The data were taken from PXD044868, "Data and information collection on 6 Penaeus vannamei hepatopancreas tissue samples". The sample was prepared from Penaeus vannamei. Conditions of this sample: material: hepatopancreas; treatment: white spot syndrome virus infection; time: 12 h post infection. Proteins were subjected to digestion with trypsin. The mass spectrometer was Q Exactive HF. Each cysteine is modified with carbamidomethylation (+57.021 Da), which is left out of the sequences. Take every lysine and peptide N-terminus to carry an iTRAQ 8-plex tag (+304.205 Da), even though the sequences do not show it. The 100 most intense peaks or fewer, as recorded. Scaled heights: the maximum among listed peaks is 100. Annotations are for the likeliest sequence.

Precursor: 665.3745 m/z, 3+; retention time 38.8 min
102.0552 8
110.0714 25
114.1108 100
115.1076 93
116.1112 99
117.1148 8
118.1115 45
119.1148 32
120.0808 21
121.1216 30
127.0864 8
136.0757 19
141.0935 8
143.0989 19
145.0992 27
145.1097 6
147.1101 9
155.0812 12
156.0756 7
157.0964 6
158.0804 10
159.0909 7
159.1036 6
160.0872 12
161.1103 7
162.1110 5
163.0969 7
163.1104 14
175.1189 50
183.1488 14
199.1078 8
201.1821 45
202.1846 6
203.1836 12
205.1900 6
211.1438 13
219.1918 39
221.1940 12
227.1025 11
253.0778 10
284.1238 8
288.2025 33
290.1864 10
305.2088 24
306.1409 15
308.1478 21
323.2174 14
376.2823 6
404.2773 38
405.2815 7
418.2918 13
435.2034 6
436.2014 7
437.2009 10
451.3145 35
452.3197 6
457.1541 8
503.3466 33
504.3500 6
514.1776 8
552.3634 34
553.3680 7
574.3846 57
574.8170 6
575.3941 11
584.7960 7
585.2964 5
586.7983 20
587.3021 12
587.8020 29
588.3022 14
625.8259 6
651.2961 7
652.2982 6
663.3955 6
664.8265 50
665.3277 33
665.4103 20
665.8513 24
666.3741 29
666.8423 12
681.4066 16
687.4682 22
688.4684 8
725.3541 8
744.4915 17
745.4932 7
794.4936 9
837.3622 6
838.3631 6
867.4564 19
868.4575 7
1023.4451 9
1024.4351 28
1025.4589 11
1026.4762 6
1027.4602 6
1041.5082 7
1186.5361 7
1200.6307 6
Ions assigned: 451.3145 -> y1, 552.3634 -> y2, 681.4066 -> y3, 794.4936 -> y4, 625.8259 -> y8++, 404.2773 -> b1, 503.3466 -> b2, 574.3846 -> b3, 687.4682 -> b4, 744.4915 -> b5, 1200.6307 -> b9, 663.3955 -> y3-H2O, 376.2823 -> a1, 284.1238 -> int GPE, 457.1541 -> int PEN(+0.98)D, 102.0552 -> immonium E, 305.2088 -> tag ion, 114.1108 -> reporter, 115.1076 -> reporter, 116.1112 -> reporter, 117.1148 -> reporter, 118.1115 -> reporter, 119.1148 -> reporter, 121.1216 -> reporter, 405.2815 -> b1 M+1, 452.3197 -> y1 M+1, 504.3500 -> b2 M+1, 553.3680 -> y2 M+1, 688.4684 -> b4 M+1, 745.4932 -> b5 M+1
Suggested sequence: VVAIGPEN(+0.98)DLETK - 0.95
Theoretical neutral mass: 1993.1193 Da | Error: -8.8 ppm | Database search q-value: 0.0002 | Measured neutral mass: 1993.102 Da